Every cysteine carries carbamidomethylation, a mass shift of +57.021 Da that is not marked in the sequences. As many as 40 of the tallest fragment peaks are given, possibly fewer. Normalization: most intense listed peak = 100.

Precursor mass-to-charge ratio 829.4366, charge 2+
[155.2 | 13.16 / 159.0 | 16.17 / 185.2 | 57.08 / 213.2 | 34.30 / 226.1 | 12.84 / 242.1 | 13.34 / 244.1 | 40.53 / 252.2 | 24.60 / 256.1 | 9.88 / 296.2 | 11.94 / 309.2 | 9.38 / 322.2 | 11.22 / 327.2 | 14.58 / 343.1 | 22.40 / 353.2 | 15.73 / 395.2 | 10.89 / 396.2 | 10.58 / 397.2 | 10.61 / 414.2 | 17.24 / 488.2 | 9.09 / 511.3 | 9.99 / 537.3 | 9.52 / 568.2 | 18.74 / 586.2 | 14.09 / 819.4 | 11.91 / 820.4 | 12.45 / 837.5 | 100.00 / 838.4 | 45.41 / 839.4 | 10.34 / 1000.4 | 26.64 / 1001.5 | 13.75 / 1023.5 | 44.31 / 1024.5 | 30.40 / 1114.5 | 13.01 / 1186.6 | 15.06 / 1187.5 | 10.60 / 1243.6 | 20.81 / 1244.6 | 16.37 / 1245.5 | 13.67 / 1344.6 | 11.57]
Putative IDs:
1. VLTTGYWPTQSATPK(+8) - almost certain, 99%
Mods: a heavy SILAC label on K15 | Monoisotopic mass: 1656.8603 Da | Cleavages seen: 10 of 14 | Organism: Homo sapiens | Precursor neutral mass: 1656.859 Da | Stretches of unproven order: V1-L2, P8-Q10, S11-A12
Identified fragments:
155.2: y1
252.2: y2
353.2: y3
511.3: y5
837.5: y8
1023.5: y9
1186.6: y10
1243.6: y11
1344.6: y12
213.2: b2
819.4: y8-H2O
296.2: b3-H2O
397.2: b4-H2O
185.2: a2
159.0: imm(W)
838.4: y8+i
1024.5: y9+i
1187.5: y10+i
1244.6: y11+i

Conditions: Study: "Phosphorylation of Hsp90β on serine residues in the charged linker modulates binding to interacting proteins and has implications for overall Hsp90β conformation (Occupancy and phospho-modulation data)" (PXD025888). This one is from Homo sapiens. Note that the instrument was Orbitrap Fusion. Fragment m/z values are accurate only to about 0.5.